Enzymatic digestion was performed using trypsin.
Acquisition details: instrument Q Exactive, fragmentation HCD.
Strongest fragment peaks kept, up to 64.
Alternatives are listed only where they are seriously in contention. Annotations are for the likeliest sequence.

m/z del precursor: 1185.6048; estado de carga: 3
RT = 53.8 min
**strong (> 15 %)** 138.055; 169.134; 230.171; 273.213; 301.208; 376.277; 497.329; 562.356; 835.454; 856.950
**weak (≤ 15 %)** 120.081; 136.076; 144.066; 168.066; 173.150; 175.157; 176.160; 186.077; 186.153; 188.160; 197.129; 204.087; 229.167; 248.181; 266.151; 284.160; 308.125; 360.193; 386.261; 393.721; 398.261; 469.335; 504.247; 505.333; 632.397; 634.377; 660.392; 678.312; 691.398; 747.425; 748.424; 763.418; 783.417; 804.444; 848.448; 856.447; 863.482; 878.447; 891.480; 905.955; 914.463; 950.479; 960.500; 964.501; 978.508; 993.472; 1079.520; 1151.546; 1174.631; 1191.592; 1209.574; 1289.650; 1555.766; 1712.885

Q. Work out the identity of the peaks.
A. immonium F at 120.08 | immonium Y at 136.08 | int. PV-CO at 169.13 | int. PV at 197.13 | tag ion at 230.17 | int. SPV-H2O at 266.15 | a(1) at 273.21 | int. SPV at 284.16 | b(1) at 301.21 | int. YSG at 308.13 | int. PVY at 360.19 | y(1) at 376.28 | b(2) at 398.26 | a(3) at 469.34 | b(3) at 497.33 | int. PVYSG at 504.25 | int. FK[TMT6plex] at 505.33 | y(2) at 562.36 | a(4) at 632.40 | int. FK[TMT6plex]E at 634.38 | b(4) at 660.39 | y(3) at 691.40 | b(5) at 747.43 | y(4) at 748.42 | int. FK[TMT6plex]EE at 763.42 | y(9)(2+) at 783.42 | b(6) at 804.44 | y(5) at 835.45 | y(10)(2+) at 856.95 | a(7) at 863.48 | b(7) at 891.48 | y(11)-NH3(2+) at 905.96 | y(11)(2+) at 914.46 | y(6) at 950.48 | b(8)-H2O at 960.50 | b(8) at 978.51 | y(7) at 1079.52 | b(10) at 1174.63 | y(10) at 1712.89

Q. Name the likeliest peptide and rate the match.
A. [TMT6plex]-APVYSGSSPVSGYFVDFK[TMT6plex]EEDSGEWK[TMT6plex]
Posterior probability: 0.99

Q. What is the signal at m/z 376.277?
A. mz=376.277; ion=y(1); description=the last residue (K), charge 1+

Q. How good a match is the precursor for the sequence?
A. The computed m/z is 1185.6027; the error is therefore +1.8 ppm.

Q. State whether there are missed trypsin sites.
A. Yes, 1; the enzyme did not cut after K18.